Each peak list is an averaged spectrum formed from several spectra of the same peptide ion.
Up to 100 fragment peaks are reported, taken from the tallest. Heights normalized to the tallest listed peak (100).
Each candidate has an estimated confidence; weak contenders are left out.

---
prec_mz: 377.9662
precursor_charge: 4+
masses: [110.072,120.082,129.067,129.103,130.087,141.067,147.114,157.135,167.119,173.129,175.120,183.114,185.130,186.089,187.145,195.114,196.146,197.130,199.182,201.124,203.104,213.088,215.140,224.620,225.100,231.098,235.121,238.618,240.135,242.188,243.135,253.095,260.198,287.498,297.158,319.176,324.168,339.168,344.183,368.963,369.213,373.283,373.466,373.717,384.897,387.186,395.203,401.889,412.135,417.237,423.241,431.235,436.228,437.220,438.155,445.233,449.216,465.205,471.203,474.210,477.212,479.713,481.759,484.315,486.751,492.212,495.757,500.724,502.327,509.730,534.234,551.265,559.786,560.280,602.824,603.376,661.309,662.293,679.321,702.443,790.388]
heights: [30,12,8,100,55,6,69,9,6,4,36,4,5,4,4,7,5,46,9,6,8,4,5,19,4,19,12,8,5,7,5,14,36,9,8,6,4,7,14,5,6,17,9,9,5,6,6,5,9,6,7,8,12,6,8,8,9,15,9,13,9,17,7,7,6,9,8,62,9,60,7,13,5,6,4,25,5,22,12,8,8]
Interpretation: QLDHGQKVTELLK
Confidence: confident, 99%
Modified residues: none; Theoretical neutral mass: 1507.8358 Da; Matched intensity: 49%; Protein match: ATP synthase subunit alpha (atpA, P0ABB0); Protein positions: 420-432; Organism: Escherichia coli; Order not shown by the fragments: Q1-L2, H4-G5
Interpreted peaks:
y1-H2O: 129.103
y1: 147.114
y1-NH3: 130.087
y2: 260.198
immonium H: 110.072
y5: 603.376
b6-NH3: 662.293
y3: 373.283
int TEL: 344.183
b5: 551.265
b6: 679.321
precursor-H2O(4+) M+1: 373.717
b4-NH3: 477.212
y4: 502.327
precursor-H2O(4+): 373.466
y6: 702.443
b8-NH3(2+): 445.233
b4-H2O(2+): 238.618
b7-NH3: 790.388
b9-NH3(2+): 495.757
b5-NH3: 534.234
y11(3+): 423.241
b3-H2O: 339.168
y4-H2O: 484.315
y2-H2O: 242.188
b10-NH3(2+): 560.280
b7-H2O(2+): 395.203
b6-H2O: 661.309
y10(3+): 384.897
b10-H2O(2+): 559.786
y3(2+): 187.145

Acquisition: The material is from Escherichia coli. The fragmentation method was HCD.